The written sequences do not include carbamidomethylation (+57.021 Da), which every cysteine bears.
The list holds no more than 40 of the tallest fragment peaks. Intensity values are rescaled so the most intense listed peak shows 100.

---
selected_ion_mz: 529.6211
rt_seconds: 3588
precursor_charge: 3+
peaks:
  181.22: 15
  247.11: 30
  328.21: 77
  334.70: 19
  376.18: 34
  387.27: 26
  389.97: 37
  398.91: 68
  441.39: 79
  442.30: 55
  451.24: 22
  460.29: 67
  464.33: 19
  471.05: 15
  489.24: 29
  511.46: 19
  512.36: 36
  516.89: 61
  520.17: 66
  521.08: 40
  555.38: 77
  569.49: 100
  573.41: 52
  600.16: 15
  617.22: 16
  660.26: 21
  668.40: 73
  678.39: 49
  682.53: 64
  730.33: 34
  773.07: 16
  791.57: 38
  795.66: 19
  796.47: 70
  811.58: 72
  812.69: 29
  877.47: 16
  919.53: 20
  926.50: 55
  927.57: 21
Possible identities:
1) EK[Label:13C(6)]GEDLIQILCEK[Label:13C(6)] (confidence 0.99)
Calculated monoisotopic mass: 1585.8424 Da; Bond coverage: 6 of 12; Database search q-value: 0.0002; Taxon: Mus musculus; Neutral mass: 1585.841 Da; Stretches of unproven order: E1-E4, D5-L6, C11-K13
Labelled peaks: {"334.70": "y5++", "387.27": "b7-H2O++", "398.91": "y6++", "442.30": "y3", "451.24": "b8-H2O++", "460.29": "b8++", "516.89": "b9++", "555.38": "y4", "569.49": "y9++", "573.41": "b10++", "668.40": "y5", "678.39": "b6", "791.57": "b7", "796.47": "y6", "919.53": "b8"}

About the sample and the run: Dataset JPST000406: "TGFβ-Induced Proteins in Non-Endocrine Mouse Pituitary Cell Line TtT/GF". The sample under study is from Mus musculus. Sample details: strain: TtT/GF; material: cultured cells; silac mix: vehicle (light) and SB431542 TGFβ receptor I inhibitor (heavy); fraction: fraction 4. Digestion: trypsin. Instrument | LTQ Orbitrap. Fragment tolerance: 0.5 m/z.